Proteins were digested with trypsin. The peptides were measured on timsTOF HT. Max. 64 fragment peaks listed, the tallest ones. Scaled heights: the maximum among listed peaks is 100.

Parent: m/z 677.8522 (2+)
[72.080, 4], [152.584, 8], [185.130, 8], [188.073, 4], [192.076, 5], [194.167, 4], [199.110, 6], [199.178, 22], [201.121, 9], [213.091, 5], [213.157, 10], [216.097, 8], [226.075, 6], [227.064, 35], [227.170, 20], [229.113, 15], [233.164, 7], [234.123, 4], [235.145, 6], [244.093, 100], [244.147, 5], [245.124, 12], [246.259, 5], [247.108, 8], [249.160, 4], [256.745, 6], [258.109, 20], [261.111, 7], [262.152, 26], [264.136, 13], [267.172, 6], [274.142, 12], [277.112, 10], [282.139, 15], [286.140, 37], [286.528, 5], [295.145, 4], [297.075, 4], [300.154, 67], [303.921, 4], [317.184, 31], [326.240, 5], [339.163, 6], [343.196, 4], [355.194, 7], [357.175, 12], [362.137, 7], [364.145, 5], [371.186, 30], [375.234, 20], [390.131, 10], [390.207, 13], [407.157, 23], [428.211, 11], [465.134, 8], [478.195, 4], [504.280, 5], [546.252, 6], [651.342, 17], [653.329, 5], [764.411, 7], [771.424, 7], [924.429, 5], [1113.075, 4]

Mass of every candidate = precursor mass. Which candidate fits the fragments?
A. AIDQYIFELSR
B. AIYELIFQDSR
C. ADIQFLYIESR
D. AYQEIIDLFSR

Choice A, AIDQYIFELSR. Series b and y, matched ions: 7 for A, 2 for B, 4 for C and 1 for D.

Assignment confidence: 99%
Matched peaks:
185.130 → b2
245.124 → y2-NH3
262.152 → y2
300.154 → b3
357.175 → int. IDQ
375.234 → y3
407.157 → int. DQY
428.211 → b4
504.280 → y4
651.342 → y5